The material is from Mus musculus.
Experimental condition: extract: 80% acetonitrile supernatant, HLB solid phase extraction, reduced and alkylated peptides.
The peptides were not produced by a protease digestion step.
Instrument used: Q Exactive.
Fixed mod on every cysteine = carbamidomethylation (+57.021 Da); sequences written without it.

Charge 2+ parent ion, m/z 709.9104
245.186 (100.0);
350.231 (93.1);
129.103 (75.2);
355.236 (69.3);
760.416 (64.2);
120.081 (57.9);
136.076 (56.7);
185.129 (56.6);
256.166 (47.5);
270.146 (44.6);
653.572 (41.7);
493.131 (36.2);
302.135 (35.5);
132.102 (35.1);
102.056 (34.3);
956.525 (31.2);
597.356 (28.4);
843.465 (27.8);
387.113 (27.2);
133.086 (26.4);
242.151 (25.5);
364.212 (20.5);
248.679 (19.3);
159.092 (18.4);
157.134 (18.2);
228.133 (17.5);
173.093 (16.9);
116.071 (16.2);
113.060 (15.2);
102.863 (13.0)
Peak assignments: imm E = 102.056, y1 = 132.102, imm Y = 136.076, a2 = 157.134, internal-TA = 173.093, b2 = 185.129, internal-AAV = 242.151, y2 = 245.186, b3 = 256.166, internal-TAE = 302.135, b4 = 355.236, b6 = 597.356
Possible sequences:
* LAAVLEYLTAEIL | high
Modifications: none
Matched intensity: 45%
Stretches of unproven order: L1-A2, L5-E6, Y7-E11